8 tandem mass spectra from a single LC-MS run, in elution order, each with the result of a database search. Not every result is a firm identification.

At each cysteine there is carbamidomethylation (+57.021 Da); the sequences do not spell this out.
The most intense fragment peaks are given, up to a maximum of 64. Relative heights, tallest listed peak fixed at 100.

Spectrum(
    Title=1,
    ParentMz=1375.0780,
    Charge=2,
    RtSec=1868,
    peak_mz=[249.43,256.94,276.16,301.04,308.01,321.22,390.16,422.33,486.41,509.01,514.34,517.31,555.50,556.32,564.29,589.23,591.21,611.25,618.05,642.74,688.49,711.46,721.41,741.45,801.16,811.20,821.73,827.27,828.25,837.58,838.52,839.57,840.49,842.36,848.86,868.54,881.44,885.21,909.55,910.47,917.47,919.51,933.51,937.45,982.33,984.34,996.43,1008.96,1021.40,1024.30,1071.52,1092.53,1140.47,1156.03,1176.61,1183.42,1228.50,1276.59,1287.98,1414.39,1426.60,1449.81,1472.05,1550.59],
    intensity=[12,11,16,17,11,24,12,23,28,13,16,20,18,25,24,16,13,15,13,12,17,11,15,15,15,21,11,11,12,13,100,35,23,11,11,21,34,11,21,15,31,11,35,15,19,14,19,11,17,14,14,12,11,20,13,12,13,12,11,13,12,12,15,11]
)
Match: M(ox)YQGAGGEAGGPGASGMDDDAPPASGGAGPK
Conf.: 65%
Other contenders: MYQGAGGEAGGPGASGM(ox)DDDAPPASGGAGPK - 25%
Neutral mass: 2748.141 Da
Peaks accounted for (top candidate): 838.52 [y10] | 839.57 [y10 13C] | 881.44 [b9] | 486.41 [y6] | 556.32 [y7-NH3] | 909.55 [y11] | 1156.03 [y28++] | 741.45 [y9] | 801.16 [y18++] | 1092.53 [b12]

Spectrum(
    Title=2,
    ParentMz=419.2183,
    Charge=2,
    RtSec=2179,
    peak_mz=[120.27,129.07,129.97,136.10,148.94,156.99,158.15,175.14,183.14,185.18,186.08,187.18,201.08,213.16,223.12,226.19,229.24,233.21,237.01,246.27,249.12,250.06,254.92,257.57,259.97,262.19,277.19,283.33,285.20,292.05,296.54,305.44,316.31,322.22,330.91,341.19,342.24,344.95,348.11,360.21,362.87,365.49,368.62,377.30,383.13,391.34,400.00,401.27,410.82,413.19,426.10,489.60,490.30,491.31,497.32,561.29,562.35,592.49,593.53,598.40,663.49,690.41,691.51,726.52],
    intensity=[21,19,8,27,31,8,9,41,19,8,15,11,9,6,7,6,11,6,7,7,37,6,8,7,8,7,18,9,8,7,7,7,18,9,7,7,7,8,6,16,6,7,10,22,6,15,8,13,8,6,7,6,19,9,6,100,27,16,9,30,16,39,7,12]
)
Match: FEALMAR
Conf.: 99%
Source protein: Protein CHLORORESPIRATORY REDUCTION 41, chloroplastic (CRR41, Q9C685)
Taxon: Arabidopsis thaliana
Neutral mass: 836.422 Da
Peaks accounted for: 561.29 [y5] | 175.14 [y1] | 690.41 [y6] | 249.12 [a2] | 562.35 [y5 13C] | 377.30 [y3] | 490.30 [y4] | 277.19 [b2] | 360.21 [y3-NH3] | 663.49 [b6] | 158.15 [y1-NH3] | 246.27 [y2] | 691.51 [y6 13C] | 348.11 [b3]

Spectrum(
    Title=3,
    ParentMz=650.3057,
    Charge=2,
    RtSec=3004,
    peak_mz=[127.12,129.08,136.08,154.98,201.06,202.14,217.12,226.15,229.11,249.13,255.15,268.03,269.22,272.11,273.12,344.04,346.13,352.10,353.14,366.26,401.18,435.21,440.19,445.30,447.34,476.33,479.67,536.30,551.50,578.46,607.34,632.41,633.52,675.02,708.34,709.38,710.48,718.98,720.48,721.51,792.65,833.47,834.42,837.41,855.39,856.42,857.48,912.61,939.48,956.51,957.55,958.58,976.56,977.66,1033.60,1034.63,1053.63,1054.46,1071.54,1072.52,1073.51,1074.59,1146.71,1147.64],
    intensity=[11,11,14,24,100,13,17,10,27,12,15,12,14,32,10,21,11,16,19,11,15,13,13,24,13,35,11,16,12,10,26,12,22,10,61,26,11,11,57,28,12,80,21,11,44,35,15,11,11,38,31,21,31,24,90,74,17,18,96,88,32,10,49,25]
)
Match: DIDTFTMGFPR
Conf.: 99%
Neutral mass: 1298.597 Da
Peaks accounted for: 201.06 [a2] | 1071.54 [y9] | 708.34 [y6] | 855.39 [y7] | 956.51 [y8] | 476.33 [y4] | 272.11 [y2] | 229.11 [b2] | 709.38 [y6 13C] | 607.34 [y5] | 445.30 [b4] | 344.04 [b3] | 1054.46 [y9-NH3] | 536.30 [y9++] | 401.18 [y3-H2O] | 255.15 [y2-NH3] | 939.48 [y8-NH3] | 837.41 [y7-H2O]

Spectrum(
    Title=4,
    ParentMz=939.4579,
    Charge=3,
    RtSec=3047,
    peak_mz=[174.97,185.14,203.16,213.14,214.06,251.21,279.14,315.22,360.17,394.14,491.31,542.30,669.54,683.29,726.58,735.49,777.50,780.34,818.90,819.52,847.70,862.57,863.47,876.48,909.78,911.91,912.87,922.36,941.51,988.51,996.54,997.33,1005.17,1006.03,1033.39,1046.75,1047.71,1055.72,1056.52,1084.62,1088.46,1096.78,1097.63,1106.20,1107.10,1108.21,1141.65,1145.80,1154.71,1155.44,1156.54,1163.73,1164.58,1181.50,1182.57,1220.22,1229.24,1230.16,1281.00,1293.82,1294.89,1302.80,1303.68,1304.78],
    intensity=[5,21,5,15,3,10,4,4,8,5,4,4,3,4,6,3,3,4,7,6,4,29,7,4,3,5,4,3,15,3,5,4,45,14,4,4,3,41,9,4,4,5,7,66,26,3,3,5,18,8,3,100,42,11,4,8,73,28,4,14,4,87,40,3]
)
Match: VIFMDTTEGVSSVIRPYWSEATGDR
Conf.: 99%
Neutral mass: 2815.352 Da
Peaks accounted for: 1163.73 [y21++] | 1302.80 [y23++] | 1229.24 [y22++] | 1106.20 [y20++] | 1005.17 [y18++] | 1055.72 [y19++] | 862.57 [y15++] | 185.14 [a2] | 1154.71 [y21-H2O++] | 213.14 [b2] | 1293.82 [y23-H2O++] | 1181.50 [y10] | 1220.22 [y22-H2O++] | 360.17 [b3] | 911.91 [y16++] | 174.97 [y1] | 1182.57 [y10 13C] | 1084.62 [y9] | 491.31 [b4] | 735.49 [y7]

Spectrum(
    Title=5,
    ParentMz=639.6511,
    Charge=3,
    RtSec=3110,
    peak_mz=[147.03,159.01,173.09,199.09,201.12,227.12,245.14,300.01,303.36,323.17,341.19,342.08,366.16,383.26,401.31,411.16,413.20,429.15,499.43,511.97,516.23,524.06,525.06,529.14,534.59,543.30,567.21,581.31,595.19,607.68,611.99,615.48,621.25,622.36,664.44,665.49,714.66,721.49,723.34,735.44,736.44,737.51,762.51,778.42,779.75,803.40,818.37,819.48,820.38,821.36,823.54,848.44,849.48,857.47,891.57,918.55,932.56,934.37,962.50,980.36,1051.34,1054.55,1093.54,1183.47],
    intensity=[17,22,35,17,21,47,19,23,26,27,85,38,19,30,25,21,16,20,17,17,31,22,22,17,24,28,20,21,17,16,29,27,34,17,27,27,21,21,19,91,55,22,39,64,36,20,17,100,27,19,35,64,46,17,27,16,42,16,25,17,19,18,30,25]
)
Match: SAISLFDEYLSSWDKR
Conf.: 99%
Source protein: Putative ribosomal large subunit pseudouridine synthase SVR1, chloroplastic (SVR1, Q8L960)
Taxon: Arabidopsis thaliana
Neutral mass: 1915.931 Da
Peaks accounted for: 341.19 [b4-H2O] | 778.42 [y6] | 779.75 [y12++] | 823.54 [y13++] | 891.57 [y7] | 303.36 [y2] | 401.31 [y3-NH3] | 1183.47 [y9] | 723.34 [y11++] | 1054.55 [y8]

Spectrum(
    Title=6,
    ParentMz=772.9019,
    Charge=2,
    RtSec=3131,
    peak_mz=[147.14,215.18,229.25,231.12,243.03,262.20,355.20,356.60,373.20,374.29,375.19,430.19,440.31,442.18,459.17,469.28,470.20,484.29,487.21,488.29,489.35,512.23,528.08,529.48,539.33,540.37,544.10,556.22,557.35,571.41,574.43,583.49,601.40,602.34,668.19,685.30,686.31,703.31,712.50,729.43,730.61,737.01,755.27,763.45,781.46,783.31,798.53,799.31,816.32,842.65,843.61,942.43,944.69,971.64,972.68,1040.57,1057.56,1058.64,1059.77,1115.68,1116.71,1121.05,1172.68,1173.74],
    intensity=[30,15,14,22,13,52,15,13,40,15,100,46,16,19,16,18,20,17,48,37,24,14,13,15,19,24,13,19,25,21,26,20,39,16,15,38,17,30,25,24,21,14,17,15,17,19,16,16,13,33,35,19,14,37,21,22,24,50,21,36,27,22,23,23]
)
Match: (pyro)-QFNGGSELQLILDK
Conf.: 99%
Source protein: Xyloglucan endotransglucosylase/hydrolase protein 4 (XTH4, Q39099)
Taxon: Arabidopsis thaliana
Neutral mass: 1543.789 Da
Peaks accounted for: 375.19 [y3] | 262.20 [y2] | 1058.64 [y9] | 487.21 [b5] | 430.19 [b4] | 373.20 [b3] | 601.40 [y5] | 685.30 [b7-H2O] | 971.64 [y8] | 1115.68 [y10] | 842.65 [y7] | 147.14 [y1] | 703.31 [b7] | 1116.71 [y10 13C] | 712.50 [y6-NH3] | 729.43 [y6] | 1057.56 [b10] | 1172.68 [y11] | 231.12 [a2] | 1040.57 [b10-NH3 or y9-H2O] | 1059.77 [y9 13C] | 972.68 [y8 13C] | 470.20 [b5-NH3] | 556.22 [b6-H2O] | 469.28 [b5-H2O] | 602.34 [y5 13C] | 459.17 [a5] | 355.20 [b3-H2O] | 816.32 [b8]

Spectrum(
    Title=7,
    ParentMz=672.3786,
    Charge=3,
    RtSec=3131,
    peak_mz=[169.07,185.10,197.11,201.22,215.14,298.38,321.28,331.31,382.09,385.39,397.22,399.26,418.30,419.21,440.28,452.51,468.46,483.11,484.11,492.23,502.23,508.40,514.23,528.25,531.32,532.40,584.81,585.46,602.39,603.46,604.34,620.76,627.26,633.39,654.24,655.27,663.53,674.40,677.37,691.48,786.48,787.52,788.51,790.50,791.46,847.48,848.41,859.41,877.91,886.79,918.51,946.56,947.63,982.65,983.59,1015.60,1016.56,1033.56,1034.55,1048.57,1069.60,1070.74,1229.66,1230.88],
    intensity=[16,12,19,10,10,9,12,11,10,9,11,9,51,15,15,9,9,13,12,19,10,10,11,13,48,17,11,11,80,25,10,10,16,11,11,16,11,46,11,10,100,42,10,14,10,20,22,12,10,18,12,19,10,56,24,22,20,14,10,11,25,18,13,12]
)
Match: LEGEVVYGVSPVLAALSVGR
Conf.: 99%
Neutral mass: 2014.114 Da
Peaks accounted for: 786.48 [y8] | 602.39 [y6] | 982.65 [y10] | 418.30 [y4] | 531.32 [y5] | 787.52 [y8 13C] | 603.46 [y6 13C] | 1069.60 [y11] | 983.59 [y10 13C] | 847.48 [b8] | 946.56 [b9] | 1070.74 [y11 13C] | 532.40 [y5 13C] | 419.21 [y4 13C] | 790.50 [b7 or b16-H2O++] | 1033.56 [b10] | 528.25 [b5] | 1229.66 [b12] | 918.51 [a9] | 584.81 [y12++] | 331.31 [y3] | 1034.55 [b10 13C] | 508.40 [b10-H2O++] | 215.14 [a2 or y2-NH3] | 947.63 [b9 13C]

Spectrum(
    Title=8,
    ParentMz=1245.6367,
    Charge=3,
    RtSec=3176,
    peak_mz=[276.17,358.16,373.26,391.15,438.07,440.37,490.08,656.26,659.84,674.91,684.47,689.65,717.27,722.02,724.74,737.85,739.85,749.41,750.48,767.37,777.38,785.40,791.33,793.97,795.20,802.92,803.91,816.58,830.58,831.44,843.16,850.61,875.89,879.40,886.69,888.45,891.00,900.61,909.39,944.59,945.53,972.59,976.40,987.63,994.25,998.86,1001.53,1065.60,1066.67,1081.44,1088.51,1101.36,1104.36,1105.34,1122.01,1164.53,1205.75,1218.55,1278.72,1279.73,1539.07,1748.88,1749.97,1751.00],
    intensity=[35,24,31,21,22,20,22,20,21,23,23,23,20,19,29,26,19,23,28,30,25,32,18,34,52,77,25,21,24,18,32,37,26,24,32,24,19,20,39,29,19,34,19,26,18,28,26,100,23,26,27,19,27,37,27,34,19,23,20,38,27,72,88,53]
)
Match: GDTVQGGSKPATM(ox)ETGAIVAVPLFINVGEEIFVDTR
Conf.: 90%
Neutral mass: 3733.888 Da
Peaks accounted for: 1065.60 [y9] | 1749.97 [y15 13C] | 802.92 [b17++] | 1748.88 [y15] | 909.39 [b19++] | 850.61 [b18-H2O++] | 276.17 [y2] | 1164.53 [y10] | 373.26 [b4] | 767.37 [b16++] | 944.59 [b20++] | 750.48 [y6] | 1539.07 [y13] | 1122.01 [y32+++ or y21-NH3++] | 879.40 [y7] | 830.58 [b9] | 1066.67 [y9 13C] | 1218.55 [a13] | 684.47 [b8-H2O] | 490.08 [y4] | 391.15 [y3] | 440.37 [y7++] | 1278.72 [y11] | 994.25 [b21++]

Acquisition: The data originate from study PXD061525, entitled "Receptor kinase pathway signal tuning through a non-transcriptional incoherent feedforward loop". This sample is of Arabidopsis thaliana origin. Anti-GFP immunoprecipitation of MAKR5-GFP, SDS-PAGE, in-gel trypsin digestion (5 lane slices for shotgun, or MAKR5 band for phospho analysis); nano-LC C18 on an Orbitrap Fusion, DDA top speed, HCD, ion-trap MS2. Proteins were proteolysed with trypsin. The data come from Orbitrap Fusion. Fragments were measured at unit resolution, so match them within 0.5 m/z.